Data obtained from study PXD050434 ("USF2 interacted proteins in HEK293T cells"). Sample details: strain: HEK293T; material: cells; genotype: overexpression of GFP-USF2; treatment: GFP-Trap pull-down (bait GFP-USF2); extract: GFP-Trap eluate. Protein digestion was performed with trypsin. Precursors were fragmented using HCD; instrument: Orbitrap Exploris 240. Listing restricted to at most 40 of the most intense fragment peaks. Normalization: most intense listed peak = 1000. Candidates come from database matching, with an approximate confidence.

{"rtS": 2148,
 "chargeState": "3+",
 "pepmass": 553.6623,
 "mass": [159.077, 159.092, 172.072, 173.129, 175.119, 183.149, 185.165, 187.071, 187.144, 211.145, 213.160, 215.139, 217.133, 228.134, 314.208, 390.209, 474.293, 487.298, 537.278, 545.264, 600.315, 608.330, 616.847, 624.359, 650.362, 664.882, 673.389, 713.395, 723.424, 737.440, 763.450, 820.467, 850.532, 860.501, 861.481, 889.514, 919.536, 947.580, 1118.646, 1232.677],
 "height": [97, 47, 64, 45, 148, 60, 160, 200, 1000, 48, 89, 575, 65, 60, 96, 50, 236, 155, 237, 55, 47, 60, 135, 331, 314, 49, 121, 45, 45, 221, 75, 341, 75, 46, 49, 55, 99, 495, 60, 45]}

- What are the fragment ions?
  175.119 y1, 487.298 y4, 624.359 y5, 737.440 y6, 850.532 y7, 947.580 y8, 474.293 y8²⁺, 1118.646 y10, 1232.677 y11, 616.847 y11²⁺, 673.389 y12²⁺, 215.139 b2, 314.208 b3, 608.330 y11-NH3²⁺, 664.882 y12-NH3²⁺, 187.144 a2, 172.072 internal NG, 183.149 internal PL-CO, 185.165 internal LV-CO, 211.145 internal PL, 213.160 internal LV, 228.134 internal LN

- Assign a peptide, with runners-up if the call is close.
  1) TLVLNGNPLLHAQLR	0.99

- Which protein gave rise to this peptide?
  Protein flightless-1 homolog (FLII, Q13045), residues 178 to 192.